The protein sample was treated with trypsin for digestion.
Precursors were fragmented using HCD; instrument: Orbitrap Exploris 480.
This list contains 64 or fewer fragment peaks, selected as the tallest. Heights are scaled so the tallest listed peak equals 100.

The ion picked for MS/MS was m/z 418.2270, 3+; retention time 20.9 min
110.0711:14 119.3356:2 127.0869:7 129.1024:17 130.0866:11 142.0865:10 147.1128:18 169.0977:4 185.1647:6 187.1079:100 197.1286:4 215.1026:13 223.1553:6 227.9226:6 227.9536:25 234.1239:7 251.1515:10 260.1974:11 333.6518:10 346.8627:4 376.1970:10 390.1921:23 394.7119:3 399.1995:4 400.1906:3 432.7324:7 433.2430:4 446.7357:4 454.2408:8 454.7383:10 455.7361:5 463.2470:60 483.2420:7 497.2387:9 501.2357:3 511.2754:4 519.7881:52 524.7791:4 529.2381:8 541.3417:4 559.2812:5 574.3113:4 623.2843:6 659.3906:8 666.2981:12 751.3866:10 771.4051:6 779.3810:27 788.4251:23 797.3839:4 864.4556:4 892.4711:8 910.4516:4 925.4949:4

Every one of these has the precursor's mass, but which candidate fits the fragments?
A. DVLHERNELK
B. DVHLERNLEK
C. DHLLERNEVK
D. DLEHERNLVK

Pick A, DVLHERNELK.

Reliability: 99%
Marked peaks: 110.0711: immonium H | 129.1024: y1-18 | 130.0866: y1-17 | 147.1128: y1 | 187.1079: a2 | 215.1026: b2 | 223.1553: internal LH-28 | 251.1515: internal LH | 260.1974: y2 | 346.8627: y8^3+ | 394.7119: y6^2+ | 400.1906: internal ERN | 454.2408: y7-18^2+ | 454.7383: y7-17^2+ | 463.2470: y7^2+ | 497.2387: b8^2+ | 511.2754: y8-17^2+ | 519.7881: y8^2+ | 529.2381: internal ERNE | 659.3906: y5 | 771.4051: y6-17 | 788.4251: y6 | 925.4949: y7